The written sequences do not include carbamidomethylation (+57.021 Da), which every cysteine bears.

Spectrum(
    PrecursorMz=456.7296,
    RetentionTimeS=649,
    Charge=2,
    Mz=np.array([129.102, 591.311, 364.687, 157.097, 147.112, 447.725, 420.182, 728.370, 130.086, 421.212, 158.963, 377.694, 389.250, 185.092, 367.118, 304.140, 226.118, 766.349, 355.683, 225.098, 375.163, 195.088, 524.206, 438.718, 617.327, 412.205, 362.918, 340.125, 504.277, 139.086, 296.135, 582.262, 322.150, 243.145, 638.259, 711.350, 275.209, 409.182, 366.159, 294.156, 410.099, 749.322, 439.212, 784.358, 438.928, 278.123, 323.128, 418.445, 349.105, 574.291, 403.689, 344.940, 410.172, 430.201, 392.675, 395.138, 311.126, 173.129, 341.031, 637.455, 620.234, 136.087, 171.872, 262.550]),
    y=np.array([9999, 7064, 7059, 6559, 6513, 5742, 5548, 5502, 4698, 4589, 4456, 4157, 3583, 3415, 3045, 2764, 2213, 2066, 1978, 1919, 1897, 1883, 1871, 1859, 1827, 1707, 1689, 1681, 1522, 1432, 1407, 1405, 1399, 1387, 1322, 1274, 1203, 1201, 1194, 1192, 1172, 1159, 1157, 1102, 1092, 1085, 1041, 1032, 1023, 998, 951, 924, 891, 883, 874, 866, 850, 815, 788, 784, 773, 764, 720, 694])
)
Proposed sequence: (+26)-ASHSDNKK
Confidence in the match: toss-up, 50%
Precursor neutral mass: 911.445 Da
What each peak is: y1-H2O at 129.102, y1-NH3 at 130.086, y1 at 147.112, a2 at 157.097, b2 at 185.092, SH internal at 225.098, NK internal at 243.145, y2 at 275.209, a3 at 294.156, b3-H2O at 304.140, b3 at 322.150, HSD internal at 340.125, y6-H2O++ at 355.683, y6++ at 364.687, b7-NH3++ at 375.163, y3 at 389.250, b4 at 409.182, precursor-H2O++ at 447.725, y4 at 504.277, b5 at 524.206, y5-NH3 at 574.291, y5 at 591.311, b6-H2O at 620.234, b6 at 638.259, y6-NH3 at 711.350, y6 at 728.370, b7-NH3 at 749.322, b7 at 766.349

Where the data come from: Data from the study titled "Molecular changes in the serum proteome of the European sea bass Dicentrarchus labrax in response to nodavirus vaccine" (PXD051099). Sample species: Dicentrarchus labrax. Experimental condition: material: blood serum. Protein cleavage by trypsin. The spectra were recorded on Orbitrap Exploris 480.